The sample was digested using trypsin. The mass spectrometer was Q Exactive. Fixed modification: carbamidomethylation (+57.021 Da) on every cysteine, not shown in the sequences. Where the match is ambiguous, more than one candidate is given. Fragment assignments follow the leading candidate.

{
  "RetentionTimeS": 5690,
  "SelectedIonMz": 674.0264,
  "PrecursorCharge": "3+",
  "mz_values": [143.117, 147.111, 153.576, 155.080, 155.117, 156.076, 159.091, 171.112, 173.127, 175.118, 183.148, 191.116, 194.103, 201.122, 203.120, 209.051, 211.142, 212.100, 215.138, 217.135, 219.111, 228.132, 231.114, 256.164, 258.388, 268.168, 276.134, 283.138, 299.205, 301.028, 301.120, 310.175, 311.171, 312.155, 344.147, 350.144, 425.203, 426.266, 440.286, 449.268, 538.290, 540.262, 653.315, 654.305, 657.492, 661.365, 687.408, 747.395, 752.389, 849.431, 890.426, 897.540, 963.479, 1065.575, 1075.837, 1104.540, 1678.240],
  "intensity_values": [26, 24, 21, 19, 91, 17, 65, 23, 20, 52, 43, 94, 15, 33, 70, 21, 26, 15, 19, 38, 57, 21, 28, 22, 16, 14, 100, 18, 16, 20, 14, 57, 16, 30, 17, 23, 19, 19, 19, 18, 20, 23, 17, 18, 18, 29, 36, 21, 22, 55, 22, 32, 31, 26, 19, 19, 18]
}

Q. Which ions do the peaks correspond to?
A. y1 +K (147.111), y2 +Y (310.175), y3 +D (425.203), y4 +L (538.290), y5 +D (653.315), y6 +V (752.389), y7 +P (849.431), y8 +N (963.479), b2 +AF (219.111), b3 +G (276.134), a2 (191.116), internal GLG (228.132), internal GVV (256.164), internal NPV (311.171), internal PVD (312.155), internal DLD (344.147), internal PVDLD (540.262)

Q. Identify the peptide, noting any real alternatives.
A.
1. AFGLGVVLATQNPVDLDYK, 0.99

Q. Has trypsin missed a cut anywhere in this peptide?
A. No missed cleavages.

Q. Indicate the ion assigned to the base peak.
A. The ion b3 accounts for m/z 276.134: the first 3 residues (AFG), charge 1+.